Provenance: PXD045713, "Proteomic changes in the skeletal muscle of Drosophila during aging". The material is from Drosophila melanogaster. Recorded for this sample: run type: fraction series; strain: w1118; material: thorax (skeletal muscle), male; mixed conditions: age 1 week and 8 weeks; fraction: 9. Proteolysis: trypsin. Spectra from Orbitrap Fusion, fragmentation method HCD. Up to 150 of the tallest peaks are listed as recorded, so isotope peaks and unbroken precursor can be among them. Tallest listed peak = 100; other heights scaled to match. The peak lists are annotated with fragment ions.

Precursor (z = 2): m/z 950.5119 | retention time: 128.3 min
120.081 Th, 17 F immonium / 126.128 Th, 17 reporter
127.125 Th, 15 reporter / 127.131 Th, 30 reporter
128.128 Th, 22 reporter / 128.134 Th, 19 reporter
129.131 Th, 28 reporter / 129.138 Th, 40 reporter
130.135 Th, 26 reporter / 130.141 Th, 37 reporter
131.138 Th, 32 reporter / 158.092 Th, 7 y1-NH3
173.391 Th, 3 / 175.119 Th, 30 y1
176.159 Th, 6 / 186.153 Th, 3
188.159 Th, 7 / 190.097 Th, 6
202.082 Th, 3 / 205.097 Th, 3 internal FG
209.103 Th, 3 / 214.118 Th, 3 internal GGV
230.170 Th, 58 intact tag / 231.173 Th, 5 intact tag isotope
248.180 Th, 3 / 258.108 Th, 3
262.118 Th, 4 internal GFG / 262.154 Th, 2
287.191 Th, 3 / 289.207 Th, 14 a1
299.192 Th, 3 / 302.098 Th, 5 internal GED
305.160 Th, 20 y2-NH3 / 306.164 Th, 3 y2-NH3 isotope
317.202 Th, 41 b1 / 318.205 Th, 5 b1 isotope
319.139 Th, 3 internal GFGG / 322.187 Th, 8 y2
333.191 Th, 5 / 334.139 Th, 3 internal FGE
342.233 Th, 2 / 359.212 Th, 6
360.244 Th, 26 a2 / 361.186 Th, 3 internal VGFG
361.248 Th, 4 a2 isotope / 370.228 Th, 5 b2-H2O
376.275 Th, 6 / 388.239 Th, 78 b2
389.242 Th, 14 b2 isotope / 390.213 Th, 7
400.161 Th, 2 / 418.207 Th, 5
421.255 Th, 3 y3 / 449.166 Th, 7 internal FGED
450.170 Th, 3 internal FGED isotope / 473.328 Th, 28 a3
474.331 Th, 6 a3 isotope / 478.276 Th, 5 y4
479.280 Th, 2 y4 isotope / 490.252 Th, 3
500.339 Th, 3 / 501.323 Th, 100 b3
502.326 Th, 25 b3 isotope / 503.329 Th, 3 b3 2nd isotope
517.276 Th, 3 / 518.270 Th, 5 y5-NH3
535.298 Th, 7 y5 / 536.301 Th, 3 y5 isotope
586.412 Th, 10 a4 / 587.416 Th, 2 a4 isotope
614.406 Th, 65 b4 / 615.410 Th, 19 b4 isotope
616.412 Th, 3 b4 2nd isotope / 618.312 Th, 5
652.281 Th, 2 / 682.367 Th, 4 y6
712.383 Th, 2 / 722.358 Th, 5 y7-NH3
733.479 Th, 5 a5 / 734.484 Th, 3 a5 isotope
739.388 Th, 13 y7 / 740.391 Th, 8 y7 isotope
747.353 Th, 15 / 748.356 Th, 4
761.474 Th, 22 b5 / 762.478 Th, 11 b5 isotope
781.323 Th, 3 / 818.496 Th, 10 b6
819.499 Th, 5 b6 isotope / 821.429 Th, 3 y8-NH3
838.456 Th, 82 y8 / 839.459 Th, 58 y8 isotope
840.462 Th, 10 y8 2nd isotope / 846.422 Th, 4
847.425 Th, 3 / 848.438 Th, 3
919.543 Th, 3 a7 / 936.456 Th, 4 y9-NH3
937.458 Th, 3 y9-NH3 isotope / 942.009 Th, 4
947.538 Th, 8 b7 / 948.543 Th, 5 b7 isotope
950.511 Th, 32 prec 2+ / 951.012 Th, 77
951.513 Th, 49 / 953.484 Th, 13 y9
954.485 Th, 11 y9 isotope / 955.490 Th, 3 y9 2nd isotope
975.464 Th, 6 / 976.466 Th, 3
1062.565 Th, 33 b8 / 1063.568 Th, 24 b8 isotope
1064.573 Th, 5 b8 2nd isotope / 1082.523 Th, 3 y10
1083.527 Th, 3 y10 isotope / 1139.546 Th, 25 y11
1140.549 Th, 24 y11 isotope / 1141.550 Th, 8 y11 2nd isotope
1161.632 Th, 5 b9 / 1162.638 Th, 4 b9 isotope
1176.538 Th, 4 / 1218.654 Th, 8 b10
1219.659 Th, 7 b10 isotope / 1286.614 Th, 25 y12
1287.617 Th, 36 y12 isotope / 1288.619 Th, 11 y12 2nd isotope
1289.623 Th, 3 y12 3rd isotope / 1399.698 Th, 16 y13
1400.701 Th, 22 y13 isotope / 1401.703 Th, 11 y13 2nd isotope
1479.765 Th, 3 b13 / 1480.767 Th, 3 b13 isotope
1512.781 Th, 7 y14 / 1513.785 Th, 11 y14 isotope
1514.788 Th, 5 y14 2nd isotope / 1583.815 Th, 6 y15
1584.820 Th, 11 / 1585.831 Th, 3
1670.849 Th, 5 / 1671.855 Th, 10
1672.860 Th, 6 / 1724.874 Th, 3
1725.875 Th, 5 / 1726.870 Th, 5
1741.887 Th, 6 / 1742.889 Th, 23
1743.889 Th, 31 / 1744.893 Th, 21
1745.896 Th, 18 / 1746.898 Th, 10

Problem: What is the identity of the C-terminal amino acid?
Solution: Arginine, R.

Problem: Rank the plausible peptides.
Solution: (tmt)-SALLFGEDVGFGGVFR
Certainty: 99%

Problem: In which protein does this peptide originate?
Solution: 2-oxoisovalerate dehydrogenase subunit beta, mitochondrial (CG17691-RE, H0RNB9), residues 89 to 104; it is shared, with other genes numbering 3.